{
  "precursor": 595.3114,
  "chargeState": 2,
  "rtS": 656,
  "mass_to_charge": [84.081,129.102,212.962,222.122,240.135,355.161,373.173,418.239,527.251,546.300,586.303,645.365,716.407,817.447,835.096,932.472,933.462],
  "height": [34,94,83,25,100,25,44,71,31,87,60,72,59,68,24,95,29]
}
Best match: EKDTAVQGSVR
Confidence in the match: 0.99
Runners-up: none
Mods: none | Chemical formula: C48H84N16O19 | Precursor error: -1.4 ppm | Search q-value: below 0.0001 | Observed mass: 1188.608 Da
Fragment annotation: imm(K-NH3) = 84.081, b2-H2O = 240.135, b3-H2O = 355.161, b3 = 373.173, y4 = 418.239, b5-H2O = 527.251, y5 = 546.300, p-H2O++ = 586.303, y6 = 645.365, y7 = 716.407, y8 = 817.447, y9 = 932.472

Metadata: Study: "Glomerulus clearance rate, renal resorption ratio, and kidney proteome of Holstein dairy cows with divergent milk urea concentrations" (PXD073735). The sample was sourced from Bos taurus. Conditions of this sample: strain: German Holstein; material: kidney cortex and medulla; medium: total mixed ration, 15% crude protein. Digestion enzyme: trypsin. The instrument was Q Exactive HF.